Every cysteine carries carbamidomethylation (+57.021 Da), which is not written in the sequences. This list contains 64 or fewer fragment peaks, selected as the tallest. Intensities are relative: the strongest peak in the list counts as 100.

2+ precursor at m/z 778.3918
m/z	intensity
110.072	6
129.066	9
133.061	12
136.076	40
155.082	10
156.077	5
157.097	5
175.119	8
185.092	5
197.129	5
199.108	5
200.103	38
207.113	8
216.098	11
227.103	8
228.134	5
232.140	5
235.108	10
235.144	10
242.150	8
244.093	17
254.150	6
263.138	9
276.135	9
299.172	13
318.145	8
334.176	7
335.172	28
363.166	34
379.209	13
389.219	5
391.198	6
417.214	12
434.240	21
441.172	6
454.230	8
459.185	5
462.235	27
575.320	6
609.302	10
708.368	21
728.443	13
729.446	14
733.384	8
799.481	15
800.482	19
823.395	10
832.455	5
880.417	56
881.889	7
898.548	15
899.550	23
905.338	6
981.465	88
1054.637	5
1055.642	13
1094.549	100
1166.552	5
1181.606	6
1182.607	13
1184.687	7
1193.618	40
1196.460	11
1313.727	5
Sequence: GAAYVITGDVTEFGR - very strong
PTMs: none; Chemical formula: C69H106N18O23; Precursor mass error: +0.8 ppm; Intensity explained: 63%
Peak labels: b2 = 129.066, imm(Y) = 136.076, y1 = 175.119, b3 = 200.103, internal AY-CO = 207.113, y2 = 232.140, internal AY = 235.108, internal YV-CO = 235.144, internal YV = 263.138, internal AYV = 334.176, a4 = 335.172, b4 = 363.166, y3 = 379.209, a5 = 434.240, b5 = 462.235, b6 = 575.320, y5 = 609.302, y6 = 708.368, b8 = 733.384, y7 = 823.395, y8 = 880.417, y9 = 981.465, y10 = 1094.549, y11 = 1193.618
Probably co-isolated: AAVEEGVVAGGGVALVR, 2+, precursor 777.44. Ions: b3 = 242.150, y8 = 728.443, y9 = 799.481, y10 = 898.548, y12 = 1054.637

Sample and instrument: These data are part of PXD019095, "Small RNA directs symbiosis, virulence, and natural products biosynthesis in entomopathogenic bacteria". Material from Photorhabdus laumondii was analysed. Digested with trypsin. Data acquired on Q Exactive.